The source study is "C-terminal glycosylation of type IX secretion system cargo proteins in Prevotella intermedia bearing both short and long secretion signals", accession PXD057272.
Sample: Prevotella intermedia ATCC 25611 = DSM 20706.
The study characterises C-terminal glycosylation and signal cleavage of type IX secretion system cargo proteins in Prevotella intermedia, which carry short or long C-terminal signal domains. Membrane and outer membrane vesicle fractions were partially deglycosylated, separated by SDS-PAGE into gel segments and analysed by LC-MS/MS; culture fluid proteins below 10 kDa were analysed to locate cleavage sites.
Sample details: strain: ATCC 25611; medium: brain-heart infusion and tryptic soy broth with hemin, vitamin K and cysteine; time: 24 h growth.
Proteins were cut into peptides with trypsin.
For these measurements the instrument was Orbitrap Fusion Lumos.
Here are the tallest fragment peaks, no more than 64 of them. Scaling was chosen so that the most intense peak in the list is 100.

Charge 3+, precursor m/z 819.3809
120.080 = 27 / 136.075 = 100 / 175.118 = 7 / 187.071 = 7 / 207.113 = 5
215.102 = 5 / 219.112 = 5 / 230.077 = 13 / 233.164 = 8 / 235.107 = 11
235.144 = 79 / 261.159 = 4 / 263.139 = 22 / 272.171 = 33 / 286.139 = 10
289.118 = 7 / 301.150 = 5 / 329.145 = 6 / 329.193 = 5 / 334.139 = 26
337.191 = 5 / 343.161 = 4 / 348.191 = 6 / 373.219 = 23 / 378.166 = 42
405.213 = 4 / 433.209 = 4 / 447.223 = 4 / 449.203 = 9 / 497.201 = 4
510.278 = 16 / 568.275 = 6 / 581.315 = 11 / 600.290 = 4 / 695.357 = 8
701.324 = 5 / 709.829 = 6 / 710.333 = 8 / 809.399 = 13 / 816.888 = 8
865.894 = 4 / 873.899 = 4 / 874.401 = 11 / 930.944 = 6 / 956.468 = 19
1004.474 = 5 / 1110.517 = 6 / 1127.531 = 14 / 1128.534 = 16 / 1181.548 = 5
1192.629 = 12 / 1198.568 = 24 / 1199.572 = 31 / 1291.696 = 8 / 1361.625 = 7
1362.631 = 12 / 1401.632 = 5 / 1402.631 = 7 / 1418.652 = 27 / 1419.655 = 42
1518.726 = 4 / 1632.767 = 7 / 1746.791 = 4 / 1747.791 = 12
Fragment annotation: y1 +R = 175.118, y15++ = 930.944, b4 = 497.201, b13 = 1518.726, imm. F = 120.080, imm. Y = 136.075
Sequences that fit:
  YFGEVSYRRDASSMFHPNHR (prob. 60%)
Precursor neutral mass: 2455.121 Da